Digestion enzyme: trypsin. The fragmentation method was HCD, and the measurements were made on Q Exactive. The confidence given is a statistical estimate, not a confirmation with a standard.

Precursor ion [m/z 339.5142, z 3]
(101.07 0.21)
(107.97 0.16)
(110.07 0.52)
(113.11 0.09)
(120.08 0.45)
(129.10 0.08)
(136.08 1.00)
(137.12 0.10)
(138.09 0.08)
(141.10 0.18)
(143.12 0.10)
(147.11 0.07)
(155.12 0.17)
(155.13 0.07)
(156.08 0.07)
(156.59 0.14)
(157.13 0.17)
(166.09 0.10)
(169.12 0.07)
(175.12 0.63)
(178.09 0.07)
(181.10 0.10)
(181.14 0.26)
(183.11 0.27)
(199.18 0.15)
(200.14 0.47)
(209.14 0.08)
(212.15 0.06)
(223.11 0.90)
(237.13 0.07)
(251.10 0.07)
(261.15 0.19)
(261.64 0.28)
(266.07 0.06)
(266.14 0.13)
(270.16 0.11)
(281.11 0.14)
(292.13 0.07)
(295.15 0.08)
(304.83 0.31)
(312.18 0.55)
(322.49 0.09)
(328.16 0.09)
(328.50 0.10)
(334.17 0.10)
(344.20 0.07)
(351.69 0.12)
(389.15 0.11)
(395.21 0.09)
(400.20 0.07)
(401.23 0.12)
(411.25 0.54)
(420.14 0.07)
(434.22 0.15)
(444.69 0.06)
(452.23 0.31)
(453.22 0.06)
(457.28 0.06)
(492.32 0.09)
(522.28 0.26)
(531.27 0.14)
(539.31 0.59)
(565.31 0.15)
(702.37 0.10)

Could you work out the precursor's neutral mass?
The expression (m/z − 1.00728) × 3 evaluates to 1015.521 Da.

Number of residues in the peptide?
Number of residues: 8.

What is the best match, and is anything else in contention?
1. NLSYQVHR (confidence 99%)

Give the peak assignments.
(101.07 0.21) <imm(Q)>
(107.97 0.16) <none>
(110.07 0.52) <imm(H)>
(113.11 0.09) <none>
(120.08 0.45) <none>
(129.10 0.08) <none>
(136.08 1.00) <imm(Y)>
(137.12 0.10) <none>
(138.09 0.08) <none>
(141.10 0.18) <none>
(143.12 0.10) <none>
(147.11 0.07) <none>
(155.12 0.17) <none>
(155.13 0.07) <none>
(156.08 0.07) <none>
(156.59 0.14) <y2^2>
(157.13 0.17) <none>
(166.09 0.10) <none>
(169.12 0.07) <none>
(175.12 0.63) <y1>
(178.09 0.07) <none>
(181.10 0.10) <none>
(181.14 0.26) <none>
(183.11 0.27) <none>
(199.18 0.15) <none>
(200.14 0.47) <a2>
(209.14 0.08) <int VH-CO>
(212.15 0.06) <none>
(223.11 0.90) <int SY-CO>
(237.13 0.07) <int VH>
(251.10 0.07) <int SY>
(261.15 0.19) <none>
(261.64 0.28) <y4-NH3^2>
(266.07 0.06) <none>
(266.14 0.13) <none>
(270.16 0.11) <y4^2>
(281.11 0.14) <none>
(292.13 0.07) <int YQ>
(295.15 0.08) <y2-NH3>
(304.83 0.31) <none>
(312.18 0.55) <y2>
(322.49 0.09) <none>
(328.16 0.09) <none>
(328.50 0.10) <none>
(334.17 0.10) <none>
(344.20 0.07) <none>
(351.69 0.12) <y5^2>
(389.15 0.11) <none>
(395.21 0.09) <y6^2>
(400.20 0.07) <none>
(401.23 0.12) <none>
(411.25 0.54) <y3>
(420.14 0.07) <none>
(434.22 0.15) <none>
(444.69 0.06) <none>
(452.23 0.31) <none>
(453.22 0.06) <none>
(457.28 0.06) <none>
(492.32 0.09) <none>
(522.28 0.26) <y4-NH3>
(531.27 0.14) <none>
(539.31 0.59) <y4>
(565.31 0.15) <none>
(702.37 0.10) <y5>